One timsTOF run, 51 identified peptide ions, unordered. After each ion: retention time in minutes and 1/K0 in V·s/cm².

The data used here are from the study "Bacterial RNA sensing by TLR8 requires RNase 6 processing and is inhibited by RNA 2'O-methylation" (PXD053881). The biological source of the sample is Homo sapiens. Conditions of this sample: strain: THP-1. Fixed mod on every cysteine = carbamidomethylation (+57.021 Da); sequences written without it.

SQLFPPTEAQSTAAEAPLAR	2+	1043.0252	65.0	1.196
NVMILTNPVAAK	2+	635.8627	55.6	0.918
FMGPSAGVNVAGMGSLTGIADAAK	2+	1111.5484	80.3	1.312
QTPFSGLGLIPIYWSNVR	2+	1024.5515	91.9	1.167
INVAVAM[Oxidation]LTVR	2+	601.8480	63.2	0.933
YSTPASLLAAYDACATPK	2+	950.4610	75.1	1.136
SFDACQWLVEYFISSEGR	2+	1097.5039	94.2	1.191
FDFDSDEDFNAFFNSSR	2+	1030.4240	86.1	1.153
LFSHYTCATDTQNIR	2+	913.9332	32.2	1.094
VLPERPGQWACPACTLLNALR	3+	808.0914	83.4	0.933
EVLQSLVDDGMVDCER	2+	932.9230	70.3	1.103
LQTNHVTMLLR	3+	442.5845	38.1	0.786
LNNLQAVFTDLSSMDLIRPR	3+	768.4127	90.2	0.987
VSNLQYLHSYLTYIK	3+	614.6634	73.6	0.853
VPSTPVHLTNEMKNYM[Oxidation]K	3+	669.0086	42.9	0.893
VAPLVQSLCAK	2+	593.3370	44.2	0.900
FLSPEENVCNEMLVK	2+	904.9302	66.2	1.088
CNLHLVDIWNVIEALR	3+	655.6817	92.9	0.855
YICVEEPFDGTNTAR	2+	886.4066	55.8	1.063
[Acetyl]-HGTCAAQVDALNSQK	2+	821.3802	22.6	1.032
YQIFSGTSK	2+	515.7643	29.2	0.834
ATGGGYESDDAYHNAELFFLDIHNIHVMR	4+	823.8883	84.4	1.018
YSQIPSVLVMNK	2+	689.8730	62.8	0.964
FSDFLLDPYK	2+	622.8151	75.0	0.916
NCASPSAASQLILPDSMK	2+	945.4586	63.9	1.120
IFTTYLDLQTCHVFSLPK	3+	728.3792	82.9	0.933
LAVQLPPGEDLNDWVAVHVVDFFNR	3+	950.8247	94.4	1.105
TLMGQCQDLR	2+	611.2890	26.2	0.922
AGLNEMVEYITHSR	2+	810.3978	74.5	1.093
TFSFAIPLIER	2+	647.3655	85.6	0.940
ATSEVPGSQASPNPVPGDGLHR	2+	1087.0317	33.5	1.190
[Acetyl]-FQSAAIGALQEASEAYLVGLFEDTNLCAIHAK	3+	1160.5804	95.3	1.308
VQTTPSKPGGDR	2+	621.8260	6.0	0.896
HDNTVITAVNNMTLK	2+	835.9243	53.6	1.064
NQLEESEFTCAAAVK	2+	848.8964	46.5	1.103
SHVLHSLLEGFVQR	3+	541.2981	60.8	0.810
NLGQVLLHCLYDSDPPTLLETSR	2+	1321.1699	87.6	1.424
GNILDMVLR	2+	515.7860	80.7	0.831
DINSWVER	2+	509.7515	44.3	0.821
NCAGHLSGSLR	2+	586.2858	8.9	0.917
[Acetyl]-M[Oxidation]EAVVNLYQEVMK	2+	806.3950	89.9	1.106
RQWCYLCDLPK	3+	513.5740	53.2	0.760
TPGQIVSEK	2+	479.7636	10.9	0.824
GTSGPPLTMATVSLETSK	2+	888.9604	65.1	1.087
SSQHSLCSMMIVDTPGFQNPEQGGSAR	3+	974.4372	67.1	0.980
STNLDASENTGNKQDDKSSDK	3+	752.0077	6.3	0.917
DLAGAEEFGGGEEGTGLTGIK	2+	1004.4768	67.7	1.126
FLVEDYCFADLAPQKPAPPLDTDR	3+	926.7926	79.6	1.017
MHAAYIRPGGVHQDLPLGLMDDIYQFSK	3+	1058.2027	82.1	1.087
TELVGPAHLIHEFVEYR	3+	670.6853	76.0	0.922
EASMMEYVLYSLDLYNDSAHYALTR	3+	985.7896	94.9	1.057